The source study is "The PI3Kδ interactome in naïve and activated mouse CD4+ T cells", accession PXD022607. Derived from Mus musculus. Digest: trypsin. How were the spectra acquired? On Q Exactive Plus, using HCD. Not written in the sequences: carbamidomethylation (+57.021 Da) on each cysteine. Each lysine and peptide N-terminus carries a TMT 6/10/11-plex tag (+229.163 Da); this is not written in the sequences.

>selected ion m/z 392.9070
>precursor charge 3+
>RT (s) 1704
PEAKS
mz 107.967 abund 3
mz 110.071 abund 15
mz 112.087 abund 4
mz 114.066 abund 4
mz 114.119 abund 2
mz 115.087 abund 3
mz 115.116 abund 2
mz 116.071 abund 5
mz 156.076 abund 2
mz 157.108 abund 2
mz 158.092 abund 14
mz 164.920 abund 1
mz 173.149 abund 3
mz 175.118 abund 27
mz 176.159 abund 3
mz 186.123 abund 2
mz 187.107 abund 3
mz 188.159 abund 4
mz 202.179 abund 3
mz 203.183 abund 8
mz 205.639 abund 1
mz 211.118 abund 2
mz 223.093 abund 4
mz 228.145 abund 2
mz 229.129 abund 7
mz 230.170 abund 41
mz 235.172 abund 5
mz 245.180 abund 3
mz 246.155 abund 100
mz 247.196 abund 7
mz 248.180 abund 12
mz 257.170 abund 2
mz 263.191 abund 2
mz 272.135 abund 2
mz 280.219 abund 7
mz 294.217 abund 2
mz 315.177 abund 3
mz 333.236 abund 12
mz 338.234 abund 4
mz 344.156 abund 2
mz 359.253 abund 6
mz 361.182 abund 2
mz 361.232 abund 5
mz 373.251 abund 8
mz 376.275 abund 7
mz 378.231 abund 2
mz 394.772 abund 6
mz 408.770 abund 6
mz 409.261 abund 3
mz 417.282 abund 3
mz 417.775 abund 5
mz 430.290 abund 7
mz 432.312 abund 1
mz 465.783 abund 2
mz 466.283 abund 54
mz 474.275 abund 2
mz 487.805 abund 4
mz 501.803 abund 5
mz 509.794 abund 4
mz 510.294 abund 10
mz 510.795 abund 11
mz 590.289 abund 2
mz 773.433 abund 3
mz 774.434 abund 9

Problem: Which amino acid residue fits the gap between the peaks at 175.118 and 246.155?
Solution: The step is 71.037; alanine (A) has residue mass 71.037 and matches it.

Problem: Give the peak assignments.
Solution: y2 at 246.155; b5++ at 466.283; intact tag at 230.170; y1 at 175.118; y1-NH3 at 158.092; b3++ at 373.251; y2-NH3 at 229.129; b4++ at 408.770; b6++ at 501.803; R-NH3 immonium at 112.087; y3 at 361.182; y6 at 590.289; y1-H2O at 157.108; b1++ at 294.217; y2-H2O at 228.145; y3-NH3 at 344.156

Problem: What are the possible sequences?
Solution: KGTAN[Deamidated]AR, firm

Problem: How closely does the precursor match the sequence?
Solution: theoretical_mz=392.9082; error=-3.1 ppm.

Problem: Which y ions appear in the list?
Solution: y1, y2, y3 and y6.

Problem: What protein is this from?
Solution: Large ribosomal subunit protein eL19 (Rpl19, P84099), residues 82 to 88.